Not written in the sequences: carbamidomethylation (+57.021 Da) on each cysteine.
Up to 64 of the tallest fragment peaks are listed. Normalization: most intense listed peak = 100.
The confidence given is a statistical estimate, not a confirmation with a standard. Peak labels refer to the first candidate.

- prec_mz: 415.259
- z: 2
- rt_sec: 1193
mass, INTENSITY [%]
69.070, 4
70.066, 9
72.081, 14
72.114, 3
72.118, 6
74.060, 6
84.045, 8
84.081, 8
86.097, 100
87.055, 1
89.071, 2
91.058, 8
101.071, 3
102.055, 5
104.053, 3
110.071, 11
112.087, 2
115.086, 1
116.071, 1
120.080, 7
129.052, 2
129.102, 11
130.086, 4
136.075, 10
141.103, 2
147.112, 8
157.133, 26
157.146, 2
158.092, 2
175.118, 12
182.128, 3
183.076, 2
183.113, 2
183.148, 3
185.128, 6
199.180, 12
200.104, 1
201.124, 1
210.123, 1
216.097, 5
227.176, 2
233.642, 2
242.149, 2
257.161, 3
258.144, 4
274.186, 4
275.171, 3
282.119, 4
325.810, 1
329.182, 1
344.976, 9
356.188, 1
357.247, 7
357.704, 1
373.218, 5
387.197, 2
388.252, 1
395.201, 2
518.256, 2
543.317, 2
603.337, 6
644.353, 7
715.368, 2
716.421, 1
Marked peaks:
147.112,y1 +K
275.171,y2 +Q
388.252,y3 +I
603.337,y5 +TN
716.421,y6 +L
227.176,b2 +IL
129.102,y1-H2O
130.086,y1-NH3
257.161,y2-H2O
258.144,y2-NH3
199.180,a2
329.182,internal-LTN
356.188,internal-NIQ
74.060,Imm-T
84.045,Imm-Q-NH3
84.081,Imm-K-NH3
86.097,Imm-L/I
87.055,Imm-N
101.071,Imm-Q
Best match: ILTNIQK
Probability: 0.99
Not ruled out: none in contention
Modifications: none; Molecular formula: C37H68N10O11; Calculated mass: 828.5069 Da; Share of listed intensity explained: 47%; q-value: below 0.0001; Protein: Uncharacterized protein (NITMOv2_3516, A0A0K2GG38); Protein positions: 317-323; Protein's organism: Nitrospira moscoviensis; Observed mass: 828.503 Da

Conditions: The sample is from Nitrospira moscoviensis. Recorded for this sample: run type: fraction series; strain: M-1; genome: NZ_CP011801.1; material: cells; medium: NOB mineral salts medium with nitrite; setting: membrane bioreactor, steady state; extract: soluble protein fraction, high pH reversed-phase fractionated; fraction: high pH fraction 8. The sample was digested using trypsin. MS used: Q Exactive.